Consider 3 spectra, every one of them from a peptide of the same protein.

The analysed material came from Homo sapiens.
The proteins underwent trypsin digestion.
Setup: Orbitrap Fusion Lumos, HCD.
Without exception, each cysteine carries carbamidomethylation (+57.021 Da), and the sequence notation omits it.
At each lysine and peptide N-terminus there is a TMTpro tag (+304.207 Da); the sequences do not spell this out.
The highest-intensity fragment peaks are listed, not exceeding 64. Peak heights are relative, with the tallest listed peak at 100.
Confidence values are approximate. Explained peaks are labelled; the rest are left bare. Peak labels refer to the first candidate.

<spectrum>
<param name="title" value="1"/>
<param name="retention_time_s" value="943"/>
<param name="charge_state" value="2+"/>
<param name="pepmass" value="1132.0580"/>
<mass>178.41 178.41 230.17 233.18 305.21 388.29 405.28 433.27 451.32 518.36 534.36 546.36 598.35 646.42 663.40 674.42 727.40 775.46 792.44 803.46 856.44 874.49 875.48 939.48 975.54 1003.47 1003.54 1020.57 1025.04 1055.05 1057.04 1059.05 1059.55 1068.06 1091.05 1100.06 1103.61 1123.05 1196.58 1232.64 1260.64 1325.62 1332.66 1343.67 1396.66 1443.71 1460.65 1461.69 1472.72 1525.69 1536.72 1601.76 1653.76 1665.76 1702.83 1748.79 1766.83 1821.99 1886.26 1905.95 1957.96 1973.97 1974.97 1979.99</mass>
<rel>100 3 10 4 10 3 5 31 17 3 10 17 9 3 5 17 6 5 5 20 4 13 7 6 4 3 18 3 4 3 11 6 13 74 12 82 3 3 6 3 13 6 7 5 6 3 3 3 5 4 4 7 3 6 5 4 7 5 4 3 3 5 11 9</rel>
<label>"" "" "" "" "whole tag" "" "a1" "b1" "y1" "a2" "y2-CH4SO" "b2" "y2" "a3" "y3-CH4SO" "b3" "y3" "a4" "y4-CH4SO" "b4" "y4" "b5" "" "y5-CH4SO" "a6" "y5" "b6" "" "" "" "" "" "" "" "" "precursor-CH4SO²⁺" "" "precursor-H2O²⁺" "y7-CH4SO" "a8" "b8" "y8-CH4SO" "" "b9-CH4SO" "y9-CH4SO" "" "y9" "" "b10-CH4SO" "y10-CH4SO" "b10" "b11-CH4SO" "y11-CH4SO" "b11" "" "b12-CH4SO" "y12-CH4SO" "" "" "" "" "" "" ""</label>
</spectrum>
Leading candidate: QLQEAEQEM[Oxidation]EEM[Oxidation]K
Reliability: 99%

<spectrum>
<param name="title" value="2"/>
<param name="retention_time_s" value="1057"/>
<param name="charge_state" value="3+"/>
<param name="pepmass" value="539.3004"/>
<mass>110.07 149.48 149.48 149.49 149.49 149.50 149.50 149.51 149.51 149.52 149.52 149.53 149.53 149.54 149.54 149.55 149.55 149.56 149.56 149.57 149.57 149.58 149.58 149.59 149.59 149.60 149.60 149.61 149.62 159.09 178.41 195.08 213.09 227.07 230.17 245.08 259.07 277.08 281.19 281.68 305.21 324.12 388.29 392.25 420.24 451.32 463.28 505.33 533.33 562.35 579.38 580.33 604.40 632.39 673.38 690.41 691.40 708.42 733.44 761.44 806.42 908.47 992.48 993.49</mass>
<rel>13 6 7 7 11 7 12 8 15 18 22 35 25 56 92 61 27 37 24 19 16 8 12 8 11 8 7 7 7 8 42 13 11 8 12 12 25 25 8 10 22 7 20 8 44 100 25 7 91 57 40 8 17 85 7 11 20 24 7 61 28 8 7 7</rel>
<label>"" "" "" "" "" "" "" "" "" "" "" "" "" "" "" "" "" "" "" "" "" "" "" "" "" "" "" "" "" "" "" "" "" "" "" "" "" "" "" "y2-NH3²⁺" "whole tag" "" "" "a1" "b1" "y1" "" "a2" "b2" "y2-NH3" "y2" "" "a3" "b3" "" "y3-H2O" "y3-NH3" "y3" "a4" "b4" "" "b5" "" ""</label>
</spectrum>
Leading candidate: DLVEM[Oxidation]EQK
Reliability: 99%

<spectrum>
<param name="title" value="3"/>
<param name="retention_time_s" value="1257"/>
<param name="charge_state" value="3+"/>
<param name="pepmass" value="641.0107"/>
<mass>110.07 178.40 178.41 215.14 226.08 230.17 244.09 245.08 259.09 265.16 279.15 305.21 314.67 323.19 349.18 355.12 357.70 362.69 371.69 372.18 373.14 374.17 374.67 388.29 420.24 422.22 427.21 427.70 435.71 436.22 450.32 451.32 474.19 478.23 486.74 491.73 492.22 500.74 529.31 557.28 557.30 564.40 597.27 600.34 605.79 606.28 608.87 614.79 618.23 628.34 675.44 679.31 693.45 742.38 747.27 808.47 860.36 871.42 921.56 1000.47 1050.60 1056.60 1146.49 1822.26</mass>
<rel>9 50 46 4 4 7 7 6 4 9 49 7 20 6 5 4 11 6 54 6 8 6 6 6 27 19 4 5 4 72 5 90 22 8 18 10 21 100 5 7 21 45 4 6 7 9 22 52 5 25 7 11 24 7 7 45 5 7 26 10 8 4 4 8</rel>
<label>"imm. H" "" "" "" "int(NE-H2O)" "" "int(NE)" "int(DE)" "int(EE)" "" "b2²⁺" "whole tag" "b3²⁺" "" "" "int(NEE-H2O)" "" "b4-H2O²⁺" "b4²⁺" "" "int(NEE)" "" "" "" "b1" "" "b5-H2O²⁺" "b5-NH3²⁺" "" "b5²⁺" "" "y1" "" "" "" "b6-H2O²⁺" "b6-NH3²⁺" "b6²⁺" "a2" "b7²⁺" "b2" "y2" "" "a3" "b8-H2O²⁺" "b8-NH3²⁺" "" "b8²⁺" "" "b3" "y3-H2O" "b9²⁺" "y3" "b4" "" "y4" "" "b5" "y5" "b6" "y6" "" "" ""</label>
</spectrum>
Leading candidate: DHANEELDELK
Reliability: 99%

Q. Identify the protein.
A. Golgin subfamily B member 1 (GOLGB1, Q14789).